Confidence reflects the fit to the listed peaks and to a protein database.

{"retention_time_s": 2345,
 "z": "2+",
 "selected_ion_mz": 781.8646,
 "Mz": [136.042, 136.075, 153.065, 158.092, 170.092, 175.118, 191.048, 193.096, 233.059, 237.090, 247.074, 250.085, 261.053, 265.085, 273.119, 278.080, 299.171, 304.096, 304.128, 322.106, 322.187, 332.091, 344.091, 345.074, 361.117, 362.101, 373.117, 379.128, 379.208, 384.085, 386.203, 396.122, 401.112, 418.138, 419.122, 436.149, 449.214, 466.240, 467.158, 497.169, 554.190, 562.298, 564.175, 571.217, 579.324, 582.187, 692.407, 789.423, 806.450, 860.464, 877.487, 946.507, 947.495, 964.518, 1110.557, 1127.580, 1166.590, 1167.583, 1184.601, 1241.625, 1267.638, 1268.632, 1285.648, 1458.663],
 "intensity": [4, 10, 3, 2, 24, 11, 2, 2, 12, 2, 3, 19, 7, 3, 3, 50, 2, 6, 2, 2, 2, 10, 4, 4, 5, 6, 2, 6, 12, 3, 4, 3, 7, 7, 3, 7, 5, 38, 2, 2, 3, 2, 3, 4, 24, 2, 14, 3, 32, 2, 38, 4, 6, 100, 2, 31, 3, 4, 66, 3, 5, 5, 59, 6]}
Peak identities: imm. Y 136.075, y1-NH3+ 158.092, y1+ 175.118, internal M(diox)T-CO 237.090, internal M(diox)T-H2O 247.074, a2+ 250.085, b2-NH3+ 261.053, internal M(diox)T 265.085, internal SAN 273.119, b2+ 278.080, internal ANL 299.171, internal M(diox)TG-H2O 304.096, internal M(diox)TG 322.106, y2+ 322.187, b3-H2O+ 361.117, b3-NH3+ 362.101, b3+ 379.128, y3+ 379.208, internal SANL 386.203, b4-H2O+ 418.138, b4-NH3+ 419.122, b4+ 436.149, y4-NH3+ 449.214, y4+ 466.240, y5-NH3+ 562.298, y5+ 579.324, b5-NH3+ 582.187, y6+ 692.407, y7-NH3+ 789.423, y7+ 806.450, y8-NH3+ 860.464, y8+ 877.487, y9-H2O+ 946.507, y9-NH3+ 947.495, y9+ 964.518, y10-NH3+ 1110.557, y10+ 1127.580, y11-H2O+ 1166.590, y11-NH3+ 1167.583, y11+ 1184.601, y12-H2O+ 1267.638, y12-NH3+ 1268.632, y12+ 1285.648
Peptide call: NM(diox)TGYSANLISGFR
Posterior probability: 90%
Close rivals: none
PTMs: dioxidation on M2; Calculated mass: 1561.7195 Da; Intensity explained: 85%; Cleavages seen: 12 of 13; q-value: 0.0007; Residues whose order the peaks leave open: N1-M2

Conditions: The analysed material came from Flavobacterium johnsoniae UW101. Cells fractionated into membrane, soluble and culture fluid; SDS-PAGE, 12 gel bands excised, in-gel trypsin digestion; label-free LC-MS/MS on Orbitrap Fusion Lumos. Experimental condition: strain: UW101; extract: SDS-PAGE gel bands, trypsin digest. Protease for the digest: trypsin. The peptides were measured on Orbitrap Fusion Lumos.